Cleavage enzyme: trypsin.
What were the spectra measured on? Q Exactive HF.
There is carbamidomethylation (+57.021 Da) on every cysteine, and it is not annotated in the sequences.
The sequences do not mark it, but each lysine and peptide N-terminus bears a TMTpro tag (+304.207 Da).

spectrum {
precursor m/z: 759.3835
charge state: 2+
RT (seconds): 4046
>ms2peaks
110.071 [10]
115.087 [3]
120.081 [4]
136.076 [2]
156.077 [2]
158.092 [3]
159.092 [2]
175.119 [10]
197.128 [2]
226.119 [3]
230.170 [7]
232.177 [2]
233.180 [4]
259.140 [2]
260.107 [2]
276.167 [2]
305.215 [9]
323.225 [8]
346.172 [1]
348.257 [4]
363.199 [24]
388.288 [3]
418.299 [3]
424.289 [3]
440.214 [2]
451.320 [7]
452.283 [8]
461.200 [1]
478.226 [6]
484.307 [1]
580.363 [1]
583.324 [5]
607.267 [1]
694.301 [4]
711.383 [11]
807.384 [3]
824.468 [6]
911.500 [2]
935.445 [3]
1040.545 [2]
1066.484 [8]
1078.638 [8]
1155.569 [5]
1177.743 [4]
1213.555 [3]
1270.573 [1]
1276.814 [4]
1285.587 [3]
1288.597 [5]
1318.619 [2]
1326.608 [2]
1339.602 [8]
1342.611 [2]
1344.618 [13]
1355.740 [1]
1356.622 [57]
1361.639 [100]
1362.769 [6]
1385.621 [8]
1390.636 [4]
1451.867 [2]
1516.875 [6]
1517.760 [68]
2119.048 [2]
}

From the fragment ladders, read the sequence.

For precursor m/z 759.3835 and charge 2+: neutral mass 1516.752 Da.

y series, reading in from the C-terminus, initial value water plus a proton (19.018):
y1 175.119: +156.101 = R
y2 276.167: +101.048 = T
y3 363.199: +87.032 = S
y4 478.226: +115.027 = D
y5 607.267: +129.041 = E
y6 694.301: +87.034 = S
y7 807.384: +113.083 = L/I
y8 935.445: +128.061 = Q
y9 1066.484: +131.039 = M
The gap from the last y ion to the whole peptide (MH+) is 451.28, which corresponds to F with the terminal +304.21

The b-ion series, read from the N-terminus, with a start of 1.007 (one proton):
b1 452.283: +451.276 = F with the terminal +304.21
b2 583.324: +131.041 = M
b3 711.383: +128.059 = Q
b4 824.468: +113.085 = L/I
b5 911.500: +87.032 = S
b6 1040.545: +129.045 = E
b7 1155.569: +115.024 = D
Last b ion to whole peptide (MH+, less water): 344.18 = a gap (residues unknown)

It matches FMQISEDSTR, which is 1516.752 Da by calculation. The ladders do not distinguish L from I.

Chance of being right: 0.99
Labelled peaks: 120.081 [immonium F]; 158.092 [y1-NH3]; 175.119 [y1]; 259.140 [y2-NH3]; 276.167 [y2]; 305.215 [tag ion]; 346.172 [y3-NH3]; 363.199 [y3]; 424.289 [a1]; 452.283 [b1]; 461.200 [y4-NH3]; 478.226 [y4]; 583.324 [b2]; 607.267 [y5]; 694.301 [y6]; 711.383 [b3]; 807.384 [y7]; 824.468 [b4]; 911.500 [b5]; 935.445 [y8]; 1040.545 [b6]; 1066.484 [y9]; 1155.569 [b7]; 1517.760 [precursor]